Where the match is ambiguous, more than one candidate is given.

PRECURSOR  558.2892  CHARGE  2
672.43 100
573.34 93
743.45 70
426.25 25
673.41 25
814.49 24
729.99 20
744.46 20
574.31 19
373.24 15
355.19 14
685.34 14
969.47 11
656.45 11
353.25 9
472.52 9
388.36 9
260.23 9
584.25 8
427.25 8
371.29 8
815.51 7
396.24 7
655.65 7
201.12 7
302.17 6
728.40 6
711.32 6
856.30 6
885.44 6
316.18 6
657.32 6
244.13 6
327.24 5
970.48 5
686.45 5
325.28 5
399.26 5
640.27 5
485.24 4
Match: GDEAAVNAQLK
Reliability: 99%
Modifications: none
Calculated mass: 1114.5619 Da
Precursor error: +1.8 ppm
Share of listed intensity explained: 80%
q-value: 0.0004
Peak labels:
260.23: y2
302.17: b3
355.19: b4-H2O
371.29: y3-NH3
373.24: b4
388.36: y3
426.25: b5-H2O
427.25: b5-H2O+i
472.52: y9^2
573.34: y5
574.31: y5+i
640.27: b7-NH3
657.32: b7
672.43: y6
673.41: y6+i
711.32: b8-NH3
728.40: b8
743.45: y7
744.46: y7+i
814.49: y8
815.51: y8+i
856.30: b9
969.47: b10
970.48: b10+i

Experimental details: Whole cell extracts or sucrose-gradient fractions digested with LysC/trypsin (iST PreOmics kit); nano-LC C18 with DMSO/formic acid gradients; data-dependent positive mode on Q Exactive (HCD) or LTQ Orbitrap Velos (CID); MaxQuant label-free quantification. Recorded for this sample: organism: Bdellovibrio bacteriovorus; material: cells; extract: sucrose gradient top fraction (soluble cytosolic proteins); method: LTQ Orbitrap Velos, CID, 120 min stepped gradient. The proteins underwent trypsin digestion. For these spectra the fragmentation method was CID. Low-resolution MS/MS; allow 0.5 m/z on fragment masses.